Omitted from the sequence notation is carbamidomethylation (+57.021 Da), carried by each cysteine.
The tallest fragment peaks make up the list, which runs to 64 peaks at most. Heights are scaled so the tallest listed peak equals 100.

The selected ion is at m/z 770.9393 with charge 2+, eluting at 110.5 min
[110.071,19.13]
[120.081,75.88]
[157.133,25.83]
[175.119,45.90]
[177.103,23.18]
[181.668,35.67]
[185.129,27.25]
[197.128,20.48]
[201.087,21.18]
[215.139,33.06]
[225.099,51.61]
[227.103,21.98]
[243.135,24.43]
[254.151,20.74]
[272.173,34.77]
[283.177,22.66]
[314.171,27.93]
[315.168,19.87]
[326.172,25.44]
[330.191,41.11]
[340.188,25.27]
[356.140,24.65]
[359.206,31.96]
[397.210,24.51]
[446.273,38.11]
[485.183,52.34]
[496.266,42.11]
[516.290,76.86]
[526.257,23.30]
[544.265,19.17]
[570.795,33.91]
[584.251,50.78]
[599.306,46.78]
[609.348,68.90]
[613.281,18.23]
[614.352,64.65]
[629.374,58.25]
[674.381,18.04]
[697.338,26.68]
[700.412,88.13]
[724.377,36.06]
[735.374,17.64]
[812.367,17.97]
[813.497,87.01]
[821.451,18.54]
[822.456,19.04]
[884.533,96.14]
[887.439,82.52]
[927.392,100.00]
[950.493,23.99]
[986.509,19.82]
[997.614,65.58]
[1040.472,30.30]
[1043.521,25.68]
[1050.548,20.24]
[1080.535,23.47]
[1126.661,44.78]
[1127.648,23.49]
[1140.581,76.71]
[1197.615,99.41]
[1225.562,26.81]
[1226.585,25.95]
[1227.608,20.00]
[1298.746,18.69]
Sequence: ELTAELALALGAAAAR (confident)
Monoisotopic mass: 1539.8621 Da; Precursor error: +1.3 ppm; Explained intensity: 31%; Protein: Phosphoglucosamine mutase (glmM, P9WN41); Precursor neutral mass: 1539.864 Da
Peak assignments:
175.119: y1
215.139: a2
243.135: b2
314.171: internal-AEL
326.172: b3-18
397.210: b4-18
516.290: y6
526.257: b5-18
544.265: b5
629.374: y7
700.412: y8
813.497: y9
884.533: y10
997.614: y11
1126.661: y12
1298.746: y14
Likely interfering peptide: SHMEVLDDLNAIGFANGVGPGVYDIHSPR, charge 4, m/z 770.88; its peaks: b2 225.099, y2 272.173, b3 356.140, y3 359.206, b4 485.183, y4 496.266, b5 584.251, y5 609.348, b6 697.338, y6 724.377, b7 812.367, y7 887.439, b8 927.392, y8 986.509, b9 1040.472, y10 1140.581, b11 1225.562

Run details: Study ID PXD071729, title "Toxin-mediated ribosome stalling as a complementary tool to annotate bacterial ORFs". Source species: Mycobacterium tuberculosis H37Rv. Protein digestion was performed with trypsin. The instrument was Orbitrap Eclipse.